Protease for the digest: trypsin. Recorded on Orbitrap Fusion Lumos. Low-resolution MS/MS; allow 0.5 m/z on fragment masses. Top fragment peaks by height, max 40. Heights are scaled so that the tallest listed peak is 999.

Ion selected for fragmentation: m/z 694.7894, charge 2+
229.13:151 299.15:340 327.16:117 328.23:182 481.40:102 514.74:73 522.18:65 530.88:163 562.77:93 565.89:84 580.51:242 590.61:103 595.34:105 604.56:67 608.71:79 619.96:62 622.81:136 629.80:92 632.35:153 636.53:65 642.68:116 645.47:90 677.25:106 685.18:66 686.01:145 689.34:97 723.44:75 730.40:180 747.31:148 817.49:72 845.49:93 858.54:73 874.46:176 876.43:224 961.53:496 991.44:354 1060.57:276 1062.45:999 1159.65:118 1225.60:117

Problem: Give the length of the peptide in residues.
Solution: The peptide is 11 residues long.

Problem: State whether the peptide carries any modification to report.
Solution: No, nothing to report.

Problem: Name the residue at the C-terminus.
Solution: R, that is, arginine.

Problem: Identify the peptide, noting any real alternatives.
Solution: YYADEDNQNTR (confidence 99%)

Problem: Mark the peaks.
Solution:
mz,ion
299.15,a2+
327.16,b2+
632.35,y5+
686.01,prec-H2O++
730.40,y6-NH3+
747.31,y6+
858.54,y7-H2O+
876.43,y7+
991.44,y8+
1062.45,y9+
1225.60,y10+

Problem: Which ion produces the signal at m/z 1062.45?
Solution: The peak at m/z 1062.45 is assigned to y9+, which represents the last 9 residues (ADEDNQNTR), charge 1+.

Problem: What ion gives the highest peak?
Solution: The ion observed at m/z 1062.45 is y9+. It represents the last 9 residues (ADEDNQNTR), charge 1+.